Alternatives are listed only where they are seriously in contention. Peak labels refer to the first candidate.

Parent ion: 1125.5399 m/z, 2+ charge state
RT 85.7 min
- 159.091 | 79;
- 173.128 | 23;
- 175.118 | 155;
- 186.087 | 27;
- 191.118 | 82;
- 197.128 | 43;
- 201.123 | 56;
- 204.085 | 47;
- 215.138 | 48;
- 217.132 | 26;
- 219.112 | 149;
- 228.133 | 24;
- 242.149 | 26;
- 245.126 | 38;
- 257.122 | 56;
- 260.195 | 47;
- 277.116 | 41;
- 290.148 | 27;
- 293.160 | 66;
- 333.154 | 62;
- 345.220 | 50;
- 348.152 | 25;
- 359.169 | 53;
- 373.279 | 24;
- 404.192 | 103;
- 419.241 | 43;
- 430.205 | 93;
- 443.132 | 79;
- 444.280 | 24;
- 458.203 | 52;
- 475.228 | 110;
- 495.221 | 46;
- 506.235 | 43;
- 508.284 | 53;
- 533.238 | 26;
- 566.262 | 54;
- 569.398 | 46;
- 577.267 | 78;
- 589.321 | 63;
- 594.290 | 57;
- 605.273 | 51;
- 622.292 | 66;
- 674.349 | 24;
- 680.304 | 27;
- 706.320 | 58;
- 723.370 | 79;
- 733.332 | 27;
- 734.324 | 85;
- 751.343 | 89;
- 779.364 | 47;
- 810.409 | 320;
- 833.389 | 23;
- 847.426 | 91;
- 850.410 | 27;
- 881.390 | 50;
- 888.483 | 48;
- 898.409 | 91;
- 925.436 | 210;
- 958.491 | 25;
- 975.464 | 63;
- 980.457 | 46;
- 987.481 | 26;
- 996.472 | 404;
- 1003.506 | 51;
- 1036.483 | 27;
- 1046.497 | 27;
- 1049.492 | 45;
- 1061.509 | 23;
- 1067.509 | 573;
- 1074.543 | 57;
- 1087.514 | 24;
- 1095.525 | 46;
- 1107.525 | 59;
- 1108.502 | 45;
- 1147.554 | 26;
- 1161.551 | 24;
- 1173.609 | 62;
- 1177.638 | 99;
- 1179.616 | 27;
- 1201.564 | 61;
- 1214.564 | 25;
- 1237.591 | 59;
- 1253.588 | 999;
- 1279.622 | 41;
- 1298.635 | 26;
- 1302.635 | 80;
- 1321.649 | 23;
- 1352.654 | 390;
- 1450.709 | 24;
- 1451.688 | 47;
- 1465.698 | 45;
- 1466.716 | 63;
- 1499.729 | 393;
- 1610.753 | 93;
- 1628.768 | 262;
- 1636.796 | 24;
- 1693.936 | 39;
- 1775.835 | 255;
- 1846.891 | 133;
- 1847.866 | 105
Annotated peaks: 159.091 -> imm W, 175.118 -> y1, 186.087 -> GQ internal, 191.118 -> a2, 219.112 -> b2, 257.122 -> GQA internal, 277.116 -> FE internal, 333.154 -> FGQ internal, 345.220 -> y3, 348.152 -> AFE internal, 404.192 -> b4, 458.203 -> b5-NH3, 475.228 -> b5, 495.221 -> AFEF internal, 508.284 -> y4, 605.273 -> b6-NH3, 622.292 -> b6, 723.370 -> y6, 733.332 -> b7-H2O, 751.343 -> b7, 810.409 -> y7, 881.390 -> b8-NH3, 898.409 -> b8, 925.436 -> y8, 980.457 -> b9-NH3, 996.472 -> y9, 1049.492 -> y10-H2O, 1067.509 -> y10, 1253.588 -> y11, 1352.654 -> y12, 1499.729 -> y13, 1610.753 -> y14-H2O, 1628.768 -> y14, 1775.835 -> y15
Best hit: AFGQAFEFVWAADSSQYAVR (99%)
Modified residues: none
Molecular formula: C105H144N26O30
Theoretical neutral mass: 2249.0542 Da
Error: +4.9 ppm
Bond coverage: 15 of 19
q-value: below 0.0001
Neutral mass: 2249.065 Da

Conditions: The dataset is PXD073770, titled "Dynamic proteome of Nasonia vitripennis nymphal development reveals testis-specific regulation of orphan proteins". The sample material stems from Nasonia vitripennis. enzyme=trypsin. Instrument used: Q Exactive HF.